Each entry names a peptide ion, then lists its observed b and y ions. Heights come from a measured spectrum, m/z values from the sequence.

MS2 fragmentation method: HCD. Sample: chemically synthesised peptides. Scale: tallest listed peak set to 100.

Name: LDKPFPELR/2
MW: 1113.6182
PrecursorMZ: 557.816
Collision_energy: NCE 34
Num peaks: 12
175.119 16 y1
229.118 4 b2
288.203 18 y2
357.213 3 b3
379.713 4 y6²⁺
443.761 6 y7²⁺
454.266 2 b4
514.298 17 y4
601.334 2 b5
661.367 10 y5
758.420 100 y6
886.515 4 y7

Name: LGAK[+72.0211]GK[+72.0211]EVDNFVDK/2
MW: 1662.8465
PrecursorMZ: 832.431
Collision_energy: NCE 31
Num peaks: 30
147.113 42 y1
171.113 28 b2
242.150 19 b3
262.140 53 y2
361.208 33 y3
414.727 1 b7²⁺
442.266 28 b4
499.287 11 b5
508.277 15 y4
583.290 2 y9²⁺
611.801 1 y10²⁺
622.320 27 y5
652.330 5 b11²⁺
699.404 7 b6
701.864 3 b12²⁺
711.859 29 y11²⁺
737.346 32 y6
747.378 12 y12²⁺
775.888 2 y13²⁺
828.446 9 b7
836.415 34 y7
927.515 5 b8
965.457 43 y8
1042.542 5 b9
1156.584 11 b10
1165.573 25 y9
1222.595 100 y10
1402.721 2 b12
1422.711 2 y11
1550.770 1 y13

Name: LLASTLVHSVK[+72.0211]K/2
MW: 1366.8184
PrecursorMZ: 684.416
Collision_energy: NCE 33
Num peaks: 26
147.113 15 y1
227.175 90 b2
298.213 17 b3
347.229 23 y2
385.245 2 b4
441.774 4 y7²⁺
446.297 6 y3
486.292 7 b5
492.298 8 y8²⁺
533.329 32 y4
535.814 19 y9²⁺
571.332 39 y10²⁺
599.376 4 b6
627.874 23 y11²⁺
670.388 67 y5
698.445 2 b7
769.457 40 y6
835.504 5 b8
882.541 26 y7
922.536 4 b9
983.588 30 y8
1021.604 4 b10
1070.620 33 y9
1141.658 100 y10
1221.720 6 b11
1254.742 6 y11

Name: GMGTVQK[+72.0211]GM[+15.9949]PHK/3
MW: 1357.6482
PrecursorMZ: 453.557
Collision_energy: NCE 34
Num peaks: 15
147.113 26 y1
189.069 33 b2
246.091 4 b3
284.172 28 y2
381.224 100 y3
393.202 3 y6²⁺
457.232 12 y7²⁺
506.766 17 y8²⁺
528.260 8 y4
538.249 3 b10²⁺
585.281 82 y5
585.800 5 y10²⁺
785.397 68 y6
913.456 28 y7
1012.524 12 y8

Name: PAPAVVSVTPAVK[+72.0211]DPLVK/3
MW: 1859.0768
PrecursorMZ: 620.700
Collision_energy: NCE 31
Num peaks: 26
147.113 86 y1
169.097 83 b2
246.181 51 y2
266.150 6 b3
337.187 42 b4
435.768 10 y7²⁺
436.255 45 b5
456.318 95 y4
519.813 100 y9²⁺
535.324 67 b6
570.337 22 y10²⁺
571.345 34 y5
622.356 46 b7
645.377 7 b13²⁺
721.424 11 b8
771.461 43 y6
822.472 18 b9
870.529 24 y7
919.525 1 b10
941.567 21 y8
990.562 3 b11
1038.619 92 y9
1089.630 4 b12
1139.667 14 y10
1238.735 1 y11
1424.836 1 y13

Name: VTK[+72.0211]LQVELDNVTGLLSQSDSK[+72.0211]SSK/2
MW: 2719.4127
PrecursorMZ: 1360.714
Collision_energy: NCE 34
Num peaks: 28
147.113 5 y1
201.123 2 b2
234.145 10 y2
321.177 26 y3
401.239 43 b3
514.324 27 b4
521.293 19 y4
608.325 46 y5
642.382 31 b5
723.352 18 y6
741.451 22 b6
810.384 55 y7
870.493 14 b7
938.443 20 y8
983.577 6 b8
1025.475 100 y9
1098.604 4 b9
1138.559 59 y10
1212.647 6 b10
1251.643 18 y11
1308.664 53 y12
1311.715 27 b11
1409.712 84 y13
1508.780 15 y14
1622.823 24 y15
1737.850 21 y16
1850.934 13 y17
1979.977 14 y18

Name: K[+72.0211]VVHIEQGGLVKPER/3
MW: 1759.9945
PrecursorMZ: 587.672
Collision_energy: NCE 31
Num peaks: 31
175.119 100 y1
265.158 4 y4²⁺
300.192 34 b2
304.162 4 y2
371.235 38 y6²⁺
389.727 1 b6²⁺
399.260 4 b3
399.745 9 y7²⁺
401.214 65 y3
428.256 66 y8²⁺
453.756 2 b7²⁺
492.285 14 y9²⁺
510.777 31 b9²⁺
529.309 38 y4
536.319 16 b4
556.807 13 y10²⁺
613.349 16 y11²⁺
628.378 23 y5
649.403 14 b5
681.878 32 y12²⁺
731.412 48 y13²⁺
741.462 4 y6
778.446 6 b6
798.483 1 y7
855.505 5 y8
906.504 5 b7
983.563 10 y9
1020.547 22 b9
1112.606 1 y10
1133.631 8 b10
1232.700 1 b11

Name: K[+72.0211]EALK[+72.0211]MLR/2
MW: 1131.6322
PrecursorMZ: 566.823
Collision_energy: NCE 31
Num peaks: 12
175.119 47 y1
288.203 100 y2
310.183 3 y4²⁺
330.166 29 b2
357.705 1 b5²⁺
401.203 23 b3
419.243 15 y3
619.360 19 y4
714.403 1 b5
732.444 18 y5
803.481 71 y6
932.523 30 y7

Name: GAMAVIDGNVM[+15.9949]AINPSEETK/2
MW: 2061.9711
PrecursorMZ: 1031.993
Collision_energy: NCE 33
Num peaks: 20
147.113 12 y1
248.160 13 y2
260.106 46 b3
331.143 72 b4
377.203 9 y3
430.212 32 b5
506.246 11 y4
543.296 6 b6
593.278 8 y5
690.330 100 y6
804.373 59 y7
902.443 9 y17²⁺
917.457 23 y8
928.456 6 b10
988.495 24 y9
1135.530 23 y10
1234.598 6 y11
1405.663 18 y13
1520.690 20 y14
1633.774 9 y15

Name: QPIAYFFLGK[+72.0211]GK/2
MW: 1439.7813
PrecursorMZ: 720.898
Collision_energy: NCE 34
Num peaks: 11
147.113 93 y1
204.134 86 y2
226.119 20 b2
339.203 30 b3
404.250 47 y3
461.272 94 y4
574.356 46 y5
868.493 100 y7
1031.556 41 y8
1102.593 40 y9
1215.677 50 y10

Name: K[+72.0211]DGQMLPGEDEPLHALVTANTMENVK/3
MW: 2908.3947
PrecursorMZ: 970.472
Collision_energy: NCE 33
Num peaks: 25
147.113 22 y1
246.181 8 y2
316.150 35 b2
360.224 20 y3
373.172 17 b3
489.267 10 y4
501.230 27 b4
620.307 5 y5
632.271 17 b5
721.355 7 y6
745.355 13 b6
819.438 7 y15²⁺
835.398 12 y7
906.435 14 y8
941.472 7 y17²⁺
1007.483 31 y9
1034.504 12 y19²⁺
1083.031 100 y20²⁺
1106.551 29 y10
1139.573 16 y21²⁺
1205.093 11 y22²⁺
1219.635 26 y11
1290.672 23 y12
1427.731 17 y13
1637.868 10 y15

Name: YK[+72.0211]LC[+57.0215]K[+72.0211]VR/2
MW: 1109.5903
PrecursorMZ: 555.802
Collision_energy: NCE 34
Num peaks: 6
175.119 78 y1
274.187 23 y2
317.671 3 y4²⁺
364.187 100 b2
474.303 38 y3
477.271 21 b3

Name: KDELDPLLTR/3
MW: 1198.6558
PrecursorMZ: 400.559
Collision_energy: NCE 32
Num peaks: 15
175.119 100 y1
276.167 16 y2
300.197 14 y5²⁺
349.671 2 b6²⁺
357.711 1 y6²⁺
373.172 10 b3
389.251 78 y3
486.256 11 b4
502.335 16 y4
513.279 1 b9²⁺
599.388 9 y5
601.283 30 b5
698.336 12 b6
714.414 7 y6
811.420 3 b7